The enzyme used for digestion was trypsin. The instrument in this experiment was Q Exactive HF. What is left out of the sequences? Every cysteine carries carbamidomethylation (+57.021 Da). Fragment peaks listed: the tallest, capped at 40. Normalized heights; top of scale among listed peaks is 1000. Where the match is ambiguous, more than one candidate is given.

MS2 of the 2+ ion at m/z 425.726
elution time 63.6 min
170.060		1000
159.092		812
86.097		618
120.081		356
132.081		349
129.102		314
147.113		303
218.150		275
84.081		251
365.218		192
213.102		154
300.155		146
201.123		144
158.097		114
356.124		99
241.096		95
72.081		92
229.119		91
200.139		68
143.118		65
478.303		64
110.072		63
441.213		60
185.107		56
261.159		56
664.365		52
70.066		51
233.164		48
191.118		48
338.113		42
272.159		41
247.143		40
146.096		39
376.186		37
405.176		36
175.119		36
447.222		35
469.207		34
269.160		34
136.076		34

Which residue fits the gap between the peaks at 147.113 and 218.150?
Gap: 71.037 | Match: alanine (A) | Residue mass: 71.037

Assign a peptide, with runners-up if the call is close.
- WADIFAK [almost certain]

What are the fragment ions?
147.113	y1
218.150	y2
365.218	y3
478.303	y4
664.365	y6
129.102	y1-H2O
200.139	y2-H2O
201.123	y2-NH3
229.119	DI internal
233.164	IF-CO internal
261.159	IF internal
300.155	ADI internal
376.186	DIF internal
447.222	ADIF internal
84.081	Imm-K-NH3
86.097	Imm-L/I
120.081	Imm-F
159.092	Imm-W